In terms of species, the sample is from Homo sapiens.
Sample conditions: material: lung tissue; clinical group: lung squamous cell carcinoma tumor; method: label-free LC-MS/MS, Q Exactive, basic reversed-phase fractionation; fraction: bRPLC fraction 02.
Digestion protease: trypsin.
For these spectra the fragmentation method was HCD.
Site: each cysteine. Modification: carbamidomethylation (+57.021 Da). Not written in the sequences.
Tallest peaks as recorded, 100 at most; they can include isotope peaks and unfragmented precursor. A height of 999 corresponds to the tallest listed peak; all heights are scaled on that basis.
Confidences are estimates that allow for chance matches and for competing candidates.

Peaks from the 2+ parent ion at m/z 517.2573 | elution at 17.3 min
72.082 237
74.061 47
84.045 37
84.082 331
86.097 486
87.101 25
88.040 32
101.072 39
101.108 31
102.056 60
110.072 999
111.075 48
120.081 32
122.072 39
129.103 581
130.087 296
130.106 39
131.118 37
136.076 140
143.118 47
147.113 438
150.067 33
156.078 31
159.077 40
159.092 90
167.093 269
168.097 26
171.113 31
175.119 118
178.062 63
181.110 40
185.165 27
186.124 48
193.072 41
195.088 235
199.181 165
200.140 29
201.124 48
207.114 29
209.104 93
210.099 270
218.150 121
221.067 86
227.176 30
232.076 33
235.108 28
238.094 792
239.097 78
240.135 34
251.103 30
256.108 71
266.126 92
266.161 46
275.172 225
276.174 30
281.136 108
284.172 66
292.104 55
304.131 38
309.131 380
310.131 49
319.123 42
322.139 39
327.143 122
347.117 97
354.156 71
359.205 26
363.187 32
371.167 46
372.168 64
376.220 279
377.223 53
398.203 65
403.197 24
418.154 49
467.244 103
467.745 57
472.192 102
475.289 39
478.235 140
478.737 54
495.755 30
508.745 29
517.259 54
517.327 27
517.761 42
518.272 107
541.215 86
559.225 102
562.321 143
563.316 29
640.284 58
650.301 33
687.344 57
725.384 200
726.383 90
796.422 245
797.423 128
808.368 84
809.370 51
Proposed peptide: [Carbamyl]-GHAYSVTGAK
Reliability: 99%
Error: +1.1 ppm | Intensity explained: 67% | Bond coverage: 9 of 9 | Species: Homo sapiens | Residues whose order the peaks leave open: none
Explained peaks: Imm-H (110.072) | b2 (238.094) | y1-H2O (129.103) | y1 (147.113) | b3 (309.131) | Imm-K-NH3 (84.082) | y1-NH3 (130.087) | y4 (376.220) | a2 (210.099) | y8 (796.422) | Imm-V (72.082) | y3 (275.172) | y7 (725.384) | y6 (562.321) | Imm-Y (136.076) | y8 isotope (797.423) | y2 (218.150) | a3 (281.136) | y9++ (467.244) | b4 (472.192) | b5 (559.225) | int HA (209.104) | y7 isotope (726.383) | b5-H2O (541.215) | b2 isotope (239.097) | int HAY (372.168) | b6-H2O (640.284) | y9++ isotope (467.745) | prec++ (517.259) | y4 isotope (377.223) | b3 isotope (310.131) | Imm-H isotope (111.075) | y2-NH3 (201.124) | Imm-T (74.061) | b7-H2O++ (371.167) | prec++ isotope (517.761) | int HA-CO (181.110) | int TG (159.077) | y5 (475.289) | y1-H2O isotope (130.106) | int AYS (322.139) | int AYS-H2O (304.131) | Imm-K (101.108) | int YS (251.103) | y3 isotope (276.174) | y2-H2O (200.140) | int AY-CO (207.114) | prec-NH3++ (508.745) | int AY (235.108)